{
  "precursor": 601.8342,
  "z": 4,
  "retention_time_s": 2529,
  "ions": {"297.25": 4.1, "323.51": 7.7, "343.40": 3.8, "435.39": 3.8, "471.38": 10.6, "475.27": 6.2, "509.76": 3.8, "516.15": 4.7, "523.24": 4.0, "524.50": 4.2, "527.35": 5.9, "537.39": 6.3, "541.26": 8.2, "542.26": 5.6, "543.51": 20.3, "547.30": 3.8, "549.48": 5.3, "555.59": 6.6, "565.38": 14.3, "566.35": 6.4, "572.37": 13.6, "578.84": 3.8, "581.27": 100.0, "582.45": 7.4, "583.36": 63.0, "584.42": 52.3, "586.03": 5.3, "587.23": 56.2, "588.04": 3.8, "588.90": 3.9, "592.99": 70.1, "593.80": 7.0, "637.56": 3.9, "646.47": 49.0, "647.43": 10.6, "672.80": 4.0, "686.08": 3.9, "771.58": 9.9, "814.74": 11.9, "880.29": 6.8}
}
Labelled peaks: b9++ 524.50, y4 549.48, y10++ 581.27, b16+++ 587.23, y5 646.47, y5 13C 647.43, b7 771.58, b15-H2O++ 814.74, b16++ 880.29
ID: HHGPQTLYLPVTLSTIPVFQR (fairly confident, 90%)
PTMs: none; Elemental formula: C112H174N30O29; Theoretical neutral mass: 2403.3063 Da; Intensity explained: 41%; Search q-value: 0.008; Species: Equus caballus; Residues whose order the peaks leave open: H1-L7, Y8-L9, P10-V11, T12-I16, V18-R21

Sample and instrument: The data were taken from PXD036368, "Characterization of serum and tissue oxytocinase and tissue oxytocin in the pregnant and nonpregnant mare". The biological source of the sample is Equus caballus. Proteins were cut into peptides with trypsin. MS instrument: Orbitrap Fusion. Fragment masses are of low resolution, good to about 0.5 m/z.